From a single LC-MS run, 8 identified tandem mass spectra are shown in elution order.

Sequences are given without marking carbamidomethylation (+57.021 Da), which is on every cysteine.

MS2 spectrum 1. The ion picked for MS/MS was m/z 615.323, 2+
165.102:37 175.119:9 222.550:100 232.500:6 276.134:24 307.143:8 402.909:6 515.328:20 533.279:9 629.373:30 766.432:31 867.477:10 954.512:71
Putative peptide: FQSTHNIQVR (almost certain)
Theoretical neutral mass: 1228.6313 Da
Intensity explained: 57%
Annotation: [(954.512, "y8"), (766.432, "y6"), (629.373, "y5"), (276.134, "b2"), (515.328, "y4"), (867.477, "y7"), (175.119, "y1"), (533.279, "y9-NH3^2")]

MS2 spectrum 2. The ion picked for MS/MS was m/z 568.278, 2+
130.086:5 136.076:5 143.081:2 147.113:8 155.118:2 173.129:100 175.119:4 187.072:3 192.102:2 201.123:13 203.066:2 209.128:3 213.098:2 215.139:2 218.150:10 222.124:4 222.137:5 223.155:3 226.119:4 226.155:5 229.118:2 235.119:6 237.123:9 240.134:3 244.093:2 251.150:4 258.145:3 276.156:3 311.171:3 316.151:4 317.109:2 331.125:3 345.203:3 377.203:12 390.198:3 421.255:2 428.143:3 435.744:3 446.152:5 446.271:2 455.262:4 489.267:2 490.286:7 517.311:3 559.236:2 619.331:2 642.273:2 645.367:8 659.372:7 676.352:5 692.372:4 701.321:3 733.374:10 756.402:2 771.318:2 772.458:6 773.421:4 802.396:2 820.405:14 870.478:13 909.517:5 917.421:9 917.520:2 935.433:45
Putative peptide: SIDSGGELTEK (almost certain)
Theoretical neutral mass: 1134.5404 Da
Intensity explained: 61%
From protein: PDZ domain-containing protein (KK1_021095, A0A151UC28)
Annotation: [(173.129, "a2"), (935.433, "y9"), (820.405, "y8"), (201.123, "b2"), (377.203, "y3"), (733.374, "y7"), (917.421, "y9-H2O"), (147.113, "y1"), (490.286, "y4"), (130.086, "y1-NH3"), (676.352, "y6"), (316.151, "b3"), (331.125, "int. SGGE"), (276.156, "y2"), (187.072, "int. GE"), (258.145, "y2-H2O"), (802.396, "y8-H2O"), (203.066, "int. DS"), (244.093, "int. GGE"), (317.109, "int. DSGG"), (215.139, "int. LT"), (619.331, "y5"), (229.118, "int. ID")]
Probable co-eluting peptide: TYPQQAGTIR [z=2] - y1 175.119, y4 446.271, y5 517.311, y6 645.367, y8 870.478

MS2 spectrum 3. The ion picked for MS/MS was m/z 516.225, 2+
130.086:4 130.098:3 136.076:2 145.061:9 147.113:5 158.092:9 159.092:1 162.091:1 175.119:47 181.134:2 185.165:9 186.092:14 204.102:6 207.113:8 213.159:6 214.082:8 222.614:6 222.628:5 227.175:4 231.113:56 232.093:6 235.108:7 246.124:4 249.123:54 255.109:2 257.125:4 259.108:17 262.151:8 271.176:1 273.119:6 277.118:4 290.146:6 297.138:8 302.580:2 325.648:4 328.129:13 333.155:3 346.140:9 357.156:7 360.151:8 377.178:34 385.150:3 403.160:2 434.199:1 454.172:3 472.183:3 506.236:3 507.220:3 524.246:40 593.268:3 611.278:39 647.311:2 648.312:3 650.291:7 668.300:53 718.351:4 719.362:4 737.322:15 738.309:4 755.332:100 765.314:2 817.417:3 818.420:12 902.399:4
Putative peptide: EFSGSFSDR (almost certain)
Theoretical neutral mass: 1030.4356 Da
Intensity explained: 71%
From protein: Peroxisomal fatty acid beta-oxidation multifunctional protein (KK1_013290, A0A151TIU1)
Annotation: [(755.332, "y7"), (249.123, "a2"), (668.300, "y6"), (175.119, "y1"), (524.246, "y4"), (611.278, "y5"), (377.178, "y3"), (259.108, "b2-H2O"), (737.322, "y7-H2O"), (346.140, "b3-H2O"), (145.061, "int. SG"), (158.092, "y1-NH3"), (297.138, "y5-H2O^2"), (207.113, "int. FS-CO"), (214.082, "int. SGS-H2O"), (360.151, "y3-NH3"), (235.108, "int. FS"), (650.291, "y6-H2O"), (290.146, "y2"), (273.119, "y2-NH3"), (232.093, "int. SGS"), (325.648, "y6-H2O^2"), (277.118, "b2"), (902.399, "y8"), (738.309, "y7-NH3"), (593.268, "y5-H2O"), (507.220, "prec-H2O^2"), (506.236, "y4-H2O"), (403.160, "b4-H2O")]

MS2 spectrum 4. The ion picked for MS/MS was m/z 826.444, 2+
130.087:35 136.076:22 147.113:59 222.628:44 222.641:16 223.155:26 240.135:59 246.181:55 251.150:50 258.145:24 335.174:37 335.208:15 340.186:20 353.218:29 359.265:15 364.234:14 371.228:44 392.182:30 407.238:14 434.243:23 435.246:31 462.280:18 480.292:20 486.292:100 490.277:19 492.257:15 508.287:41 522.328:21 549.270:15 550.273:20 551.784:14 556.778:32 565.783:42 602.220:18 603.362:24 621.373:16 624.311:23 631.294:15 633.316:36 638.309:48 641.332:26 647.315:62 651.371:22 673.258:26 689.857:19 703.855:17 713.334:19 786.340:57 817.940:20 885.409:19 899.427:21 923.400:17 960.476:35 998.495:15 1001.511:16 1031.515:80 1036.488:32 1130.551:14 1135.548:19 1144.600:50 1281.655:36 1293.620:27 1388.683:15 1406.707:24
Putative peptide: EKIHLAGHDEYIVK (almost certain)
Theoretical neutral mass: 1650.8730 Da
Intensity explained: 60%
From protein: Ketol-acid reductoisomerase, chloroplastic (KK1_028645, A0A151S497)
Annotation: [(1031.515, "y9"), (647.315, "b11^2"), (240.135, "b2-H2O"), (147.113, "y1"), (246.181, "y2"), (251.150, "int. IH"), (1144.600, "y10"), (638.309, "b11-H2O^2"), (371.228, "b3"), (565.783, "b10^2"), (508.287, "b4"), (1281.655, "y11"), (960.476, "y8"), (130.087, "y1-NH3"), (556.778, "b10-H2O^2"), (353.218, "b3-H2O"), (1293.620, "b11"), (223.155, "int. IH-CO"), (641.332, "y11^2"), (258.145, "b2"), (603.362, "b5-H2O"), (1406.707, "b12"), (136.076, "imm Y"), (651.371, "y5"), (522.328, "y4"), (480.292, "a4"), (490.277, "b4-H2O"), (703.855, "b12^2"), (621.373, "b5"), (1001.511, "b9"), (492.257, "b9-H2O^2"), (1388.683, "b12-H2O"), (359.265, "y3"), (1130.551, "b10"), (364.234, "int. IHL")]

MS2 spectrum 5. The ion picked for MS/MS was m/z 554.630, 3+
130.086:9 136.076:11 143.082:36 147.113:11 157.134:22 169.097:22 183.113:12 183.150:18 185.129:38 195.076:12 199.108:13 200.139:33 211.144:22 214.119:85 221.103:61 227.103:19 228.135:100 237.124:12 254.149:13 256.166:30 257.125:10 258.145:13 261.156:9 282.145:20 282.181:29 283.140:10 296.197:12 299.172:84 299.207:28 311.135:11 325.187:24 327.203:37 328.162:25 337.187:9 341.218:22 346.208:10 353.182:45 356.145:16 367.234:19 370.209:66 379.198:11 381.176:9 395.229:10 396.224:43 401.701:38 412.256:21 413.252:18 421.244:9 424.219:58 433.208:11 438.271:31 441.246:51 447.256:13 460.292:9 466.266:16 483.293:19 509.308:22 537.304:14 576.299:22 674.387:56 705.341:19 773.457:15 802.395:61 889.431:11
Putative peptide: KIAFVDVSPEETAQK (almost certain)
Theoretical neutral mass: 1660.8672 Da
Intensity explained: 18%
From protein: Protein TIC 40, chloroplastic (KK1_015576, A0A151SZG0)
Annotation: [(802.395, "y7"), (674.387, "b6"), (401.701, "y7^2"), (576.299, "y5"), (705.341, "y6"), (773.457, "b7"), (258.145, "y2-NH3"), (447.256, "y4"), (296.197, "b3-NH3"), (147.113, "y1"), (889.431, "y8"), (346.208, "y3"), (130.086, "y1-NH3"), (460.292, "b4")]

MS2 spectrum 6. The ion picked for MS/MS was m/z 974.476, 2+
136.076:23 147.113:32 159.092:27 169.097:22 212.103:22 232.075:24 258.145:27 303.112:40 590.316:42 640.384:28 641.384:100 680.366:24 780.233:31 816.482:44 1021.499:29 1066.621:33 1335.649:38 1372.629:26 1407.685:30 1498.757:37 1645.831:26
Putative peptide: ACAFSEDTHLLLTGGVEK (highly likely)
Theoretical neutral mass: 1946.9408 Da
Intensity explained: 43%
From protein: Serine-threonine kinase receptor-associated protein (KK1_027070, A0A151S8K4)
Annotation: [(816.482, "y8"), (590.316, "y6"), (303.112, "b3"), (1498.757, "y14"), (1066.621, "y10"), (147.113, "y1"), (258.145, "y2-H2O"), (1645.831, "y15"), (232.075, "b2")]

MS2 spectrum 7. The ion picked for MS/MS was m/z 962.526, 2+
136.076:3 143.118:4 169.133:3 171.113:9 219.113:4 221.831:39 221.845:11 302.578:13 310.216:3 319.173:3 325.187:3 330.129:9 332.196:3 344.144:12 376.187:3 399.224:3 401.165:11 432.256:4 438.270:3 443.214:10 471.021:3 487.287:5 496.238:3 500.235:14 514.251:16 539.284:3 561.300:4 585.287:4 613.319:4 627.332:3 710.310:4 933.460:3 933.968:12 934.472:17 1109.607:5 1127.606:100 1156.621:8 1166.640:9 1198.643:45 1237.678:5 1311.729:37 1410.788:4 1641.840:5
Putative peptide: AVIDDVLAPLNLEEIGSR (almost certain)
Theoretical neutral mass: 1923.0313 Da
Intensity explained: 59%
From protein: Programmed cell death protein 4 (KK1_011563, A0A151TE45)
Annotation: [(1127.606, "y10"), (1198.643, "y11"), (1311.729, "y12"), (514.251, "b5"), (344.144, "int. IDD"), (443.214, "int. VIDD"), (330.129, "int. DDV"), (171.113, "b2"), (432.256, "y4"), (1410.788, "y13"), (613.319, "b6"), (561.300, "y5"), (143.118, "a2"), (496.238, "b5-H2O"), (438.270, "int. PLNL"), (325.187, "int. PLN"), (399.224, "b4"), (319.173, "y3")]

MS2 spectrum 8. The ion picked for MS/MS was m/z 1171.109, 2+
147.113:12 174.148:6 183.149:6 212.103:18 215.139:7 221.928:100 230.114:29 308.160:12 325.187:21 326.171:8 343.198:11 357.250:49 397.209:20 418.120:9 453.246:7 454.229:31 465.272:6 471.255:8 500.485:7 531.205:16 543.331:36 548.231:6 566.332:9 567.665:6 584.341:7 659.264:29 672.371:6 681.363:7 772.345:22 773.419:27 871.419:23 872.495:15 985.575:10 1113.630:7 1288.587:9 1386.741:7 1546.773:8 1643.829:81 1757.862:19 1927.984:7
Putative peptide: QTLAGLNPCCIQLVTEWPLK (almost certain)
Theoretical neutral mass: 2340.1970 Da
Intensity explained: 75%
From protein: Lipoxygenase (KK1_021865, A0A151TMH0)
Annotation: [(1643.829, "y13"), (357.250, "y3"), (543.331, "y4"), (454.229, "b5-NH3"), (659.264, "int. PCCIQ"), (230.114, "b2"), (773.419, "y6"), (772.345, "int. PCCIQL"), (325.187, "b3-H2O"), (397.209, "b4-NH3"), (1757.862, "y14"), (212.103, "b2-H2O"), (531.205, "int. PCCI"), (872.495, "y7"), (147.113, "y1"), (343.198, "b3"), (985.575, "y8"), (418.120, "int. PCC"), (566.332, "b6-H2O"), (1546.773, "y12"), (326.171, "b3-NH3"), (471.255, "b5"), (453.246, "b5-H2O"), (1113.630, "y9"), (1927.984, "y16"), (681.363, "b7-NH3"), (584.341, "b6"), (1386.741, "y11"), (215.139, "int. TL"), (672.371, "y5")]

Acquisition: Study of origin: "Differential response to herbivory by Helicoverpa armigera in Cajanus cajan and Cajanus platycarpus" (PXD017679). Sample organism: Cajanus cajan. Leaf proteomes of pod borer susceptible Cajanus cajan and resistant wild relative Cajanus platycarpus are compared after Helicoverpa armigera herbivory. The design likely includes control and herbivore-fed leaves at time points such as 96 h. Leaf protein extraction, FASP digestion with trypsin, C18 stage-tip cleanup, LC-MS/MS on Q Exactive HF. Conditions of this sample: material: leaf. Enzymatic digestion was performed using trypsin. Source instrument: Q Exactive HF.